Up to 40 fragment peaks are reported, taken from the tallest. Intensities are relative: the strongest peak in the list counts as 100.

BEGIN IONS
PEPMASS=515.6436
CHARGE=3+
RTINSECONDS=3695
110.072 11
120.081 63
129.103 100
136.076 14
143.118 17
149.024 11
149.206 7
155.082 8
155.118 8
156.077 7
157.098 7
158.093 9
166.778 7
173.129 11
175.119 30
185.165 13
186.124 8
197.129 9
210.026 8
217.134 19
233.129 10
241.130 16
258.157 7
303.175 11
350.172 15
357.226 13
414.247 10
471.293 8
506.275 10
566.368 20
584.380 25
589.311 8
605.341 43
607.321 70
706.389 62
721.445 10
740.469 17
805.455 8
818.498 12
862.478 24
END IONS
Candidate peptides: {"KLGALTVGVVTRPFS": "almost certain"}
Calculated mass: 1543.9086 Da
Error: +0.2 ppm
Share of listed intensity explained: 59%
Bonds covered: 7 of 14
Taxon: Mycobacterium avium
Order not shown by the fragments: K1-T6, P13-S15
Matched peaks: [(129.103, "int(VG-CO)"), (607.321, "y(5)"), (120.081, "immonium F"), (706.389, "y(6)"), (584.380, "b(6)"), (862.478, "y(8)"), (566.368, "b(6)-H2O"), (740.469, "b(8)"), (350.172, "y(3)"), (357.226, "int(VTR)"), (506.275, "y(4)"), (805.455, "y(7)"), (589.311, "y(5)-H2O"), (258.157, "int(TR)"), (157.098, "int(VG)")]

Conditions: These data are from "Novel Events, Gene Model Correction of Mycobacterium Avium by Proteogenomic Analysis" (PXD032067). Sample origin: Mycobacterium avium 104. SDS lysis with sonication, reduction/alkylation, trypsin digestion, C18 StageTip desalting, 12-fraction StageTip basic reversed-phase fractionation; EASY-nLC 1200 C18 120 min gradient on Orbitrap Fusion, positive mode, DDA with HCD (and DIA for unfractionated samples). The digest was prepared with trypsin. MS instrument: Orbitrap Fusion.